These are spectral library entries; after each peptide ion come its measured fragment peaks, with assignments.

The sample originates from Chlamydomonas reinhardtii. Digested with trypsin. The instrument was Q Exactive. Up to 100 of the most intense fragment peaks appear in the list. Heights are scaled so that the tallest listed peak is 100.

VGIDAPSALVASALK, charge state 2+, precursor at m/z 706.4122
```
m/z 256.128 (I 6) [internal-APS]
m/z 272.130 (I 7)
m/z 286.144 (I 8)
m/z 296.193 (I 5)
m/z 297.188 (I 3)
m/z 317.181 (I 6)
m/z 325.154 (I 9)
m/z 329.185 (I 6) [internal-VASA]
m/z 333.155 (I 6)
m/z 344.143 (I 7)
m/z 356.167 (I 6)
m/z 357.178 (I 5) [internal-GIDA]
m/z 367.199 (I 4) [b4-H2O]
m/z 376.156 (I 5)
m/z 383.154 (I 5)
m/z 385.202 (I 5) [b4]
m/z 428.249 (I 6) [a5]
m/z 436.253 (I 3)
m/z 440.223 (I 6)
m/z 456.246 (I 1) [b5]
m/z 478.800 (I 7) [y10++]
m/z 498.227 (I 7)
m/z 507.285 (I 5)
m/z 511.327 (I 5)
m/z 539.302 (I 6)
m/z 539.321 (I 6) [internal-PSALVA]
m/z 572.314 (I 5)
m/z 584.620 (I 3)
m/z 588.357 (I 9)
m/z 599.320 (I 5)
m/z 600.346 (I 4)
m/z 628.862 (I 7)
m/z 644.652 (I 6)
m/z 644.991 (I 3)
m/z 656.877 (I 5) [y14++]
m/z 676.361 (I 4)
m/z 679.377 (I 5)
m/z 697.414 (I 4) [parent-H2O++]
m/z 701.459 (I 7) [y7]
m/z 782.467 (I 5)
m/z 793.290 (I 5)
m/z 824.454 (I 8) [b9]
m/z 847.431 (I 8)
m/z 859.527 (I 20) [y9]
m/z 865.439 (I 3)
m/z 938.558 (I 7) [y10-H2O]
m/z 954.332 (I 5)
m/z 956.577 (I 100) [y10]
m/z 956.682 (I 5)
m/z 958.119 (I 1)
m/z 992.494 (I 1)
m/z 997.449 (I 2)
m/z 1011.785 (I 6)
m/z 1016.798 (I 2)
m/z 1027.620 (I 10) [y11]
m/z 1142.631 (I 19) [y12]
m/z 1143.650 (I 14)
m/z 1148.325 (I 2)
m/z 1169.472 (I 4)
```
ID confidence: high

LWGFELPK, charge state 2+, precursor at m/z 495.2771
```
m/z 244.171 (I 11)
m/z 272.181 (I 4) [a2]
m/z 273.175 (I 5)
m/z 334.141 (I 4) [internal-GFE]
m/z 351.841 (I 2)
m/z 357.249 (I 3) [y3]
m/z 430.229 (I 5) [y7-NH3++]
m/z 430.722 (I 6)
m/z 468.282 (I 2) [y4-H2O]
m/z 486.295 (I 2) [y4]
m/z 503.196 (I 12)
m/z 605.303 (I 3)
m/z 633.354 (I 3) [y5]
m/z 634.407 (I 2)
m/z 690.381 (I 100) [y6]
m/z 876.471 (I 15) [y7]
```
ID confidence: high